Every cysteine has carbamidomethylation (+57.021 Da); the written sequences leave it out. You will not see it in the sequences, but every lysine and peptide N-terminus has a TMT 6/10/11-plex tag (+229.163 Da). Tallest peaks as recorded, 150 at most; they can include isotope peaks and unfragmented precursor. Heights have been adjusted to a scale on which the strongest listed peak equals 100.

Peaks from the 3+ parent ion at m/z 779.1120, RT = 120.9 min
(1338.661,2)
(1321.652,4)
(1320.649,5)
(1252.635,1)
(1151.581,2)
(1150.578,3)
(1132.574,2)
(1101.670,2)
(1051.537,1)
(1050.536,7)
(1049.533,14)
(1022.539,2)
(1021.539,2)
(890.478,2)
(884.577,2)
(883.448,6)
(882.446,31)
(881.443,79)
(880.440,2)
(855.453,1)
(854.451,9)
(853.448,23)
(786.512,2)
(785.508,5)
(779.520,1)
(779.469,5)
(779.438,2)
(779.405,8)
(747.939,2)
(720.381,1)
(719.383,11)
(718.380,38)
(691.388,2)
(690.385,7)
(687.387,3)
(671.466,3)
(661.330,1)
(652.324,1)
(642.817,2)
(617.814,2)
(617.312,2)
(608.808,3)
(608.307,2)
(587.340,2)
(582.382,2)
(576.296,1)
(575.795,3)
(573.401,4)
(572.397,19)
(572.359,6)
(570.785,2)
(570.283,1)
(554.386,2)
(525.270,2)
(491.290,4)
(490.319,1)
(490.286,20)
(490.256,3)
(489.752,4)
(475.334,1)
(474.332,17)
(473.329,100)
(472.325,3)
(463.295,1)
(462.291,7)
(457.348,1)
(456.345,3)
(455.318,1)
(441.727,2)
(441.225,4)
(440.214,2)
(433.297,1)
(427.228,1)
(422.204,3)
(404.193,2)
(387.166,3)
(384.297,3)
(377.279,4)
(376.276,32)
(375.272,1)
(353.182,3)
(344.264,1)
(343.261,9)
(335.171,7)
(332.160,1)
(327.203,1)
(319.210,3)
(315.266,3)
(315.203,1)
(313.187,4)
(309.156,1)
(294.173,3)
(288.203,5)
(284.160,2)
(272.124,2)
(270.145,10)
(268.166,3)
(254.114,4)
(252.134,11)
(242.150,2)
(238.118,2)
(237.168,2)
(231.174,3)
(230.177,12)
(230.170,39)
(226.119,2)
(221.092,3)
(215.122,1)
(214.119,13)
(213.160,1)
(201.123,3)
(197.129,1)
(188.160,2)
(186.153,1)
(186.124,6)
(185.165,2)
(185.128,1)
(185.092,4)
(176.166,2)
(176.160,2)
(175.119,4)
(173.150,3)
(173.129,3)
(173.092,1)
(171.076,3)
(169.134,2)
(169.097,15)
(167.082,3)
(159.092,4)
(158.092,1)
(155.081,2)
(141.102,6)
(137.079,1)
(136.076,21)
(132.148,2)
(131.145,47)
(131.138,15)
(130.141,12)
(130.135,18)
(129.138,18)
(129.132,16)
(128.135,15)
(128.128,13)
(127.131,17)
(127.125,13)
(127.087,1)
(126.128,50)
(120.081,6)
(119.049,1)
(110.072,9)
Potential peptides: {"PYPMYPATTSLVNVVPK": "very high, 99%"}
PTMs: only the fixed ones; Chemical formula: C104[13C]8H177N21[15N]2O28S; Error: +3.4 ppm; Cleavages seen: 13 of 16; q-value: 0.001; Precursor neutral mass: 2334.314 Da; Order not shown by the fragments: P1-Y2, P6-A7, T9-S10
Fragment assignments: y1 at 376.276; y2 at 473.329; y2++ at 237.168; y3 at 572.397; y4 at 671.466; y5 at 785.508; y6 at 884.577; b2 at 490.286; b3 at 587.340; b4 at 718.380; b5 at 881.443; b7 at 1049.533; b8 at 1150.578; b10 at 1338.661; y2-H2O at 455.318; y3-H2O at 554.386; b8-H2O at 1132.574; b10-H2O at 1320.649; a2 at 462.291; a4 at 690.385; a5 at 853.448; a7 at 1021.539; int PA-CO at 141.102; int AT-H2O at 155.081; int PA at 169.097; int VP-CO at 169.134; int AT at 173.092; int SL-CO at 173.129; int LV-CO at 185.165; int VN-CO at 186.124; int VP at 197.129; int SL at 201.123; int LV at 213.160; int VN at 214.119; int PAT-H2O at 252.134; int PAT at 270.145; int VNV at 313.187; int LVN at 327.203; int YPA at 332.160; imm Y at 136.076; whole tag at 230.170; reporter at 126.128; reporter at 127.125; reporter at 127.131; reporter at 128.128; reporter at 128.135; reporter at 129.132; reporter at 129.138; reporter at 130.135; reporter at 130.141; reporter at 131.138; reporter at 131.145; reporter isotope at 132.148; imm Y isotope at 137.079; int VN isotope at 215.122; whole tag isotope at 231.174; y1 isotope at 377.279; a2 isotope at 463.295; y2 isotope at 474.332; y2 2nd isotope at 475.334; b2 isotope at 491.290; y3 isotope at 573.401; a4 isotope at 691.388; b4 isotope at 719.383; b4 2nd isotope at 720.381; y5 isotope at 786.512; a5 isotope at 854.451; a5 2nd isotope at 855.453; b5 isotope at 882.446; b5 2nd isotope at 883.448; a7 isotope at 1022.539; b7 isotope at 1050.536; b7 2nd isotope at 1051.537; b8 isotope at 1151.581; b10-H2O isotope at 1321.652

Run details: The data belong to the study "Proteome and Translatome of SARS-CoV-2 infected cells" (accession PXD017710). The sample was taken from Homo sapiens. Sample details: run type: fraction series; material: cells; fraction: 7. The digestion used trypsin. Instrument: Q Exactive HF; fragmentation: HCD.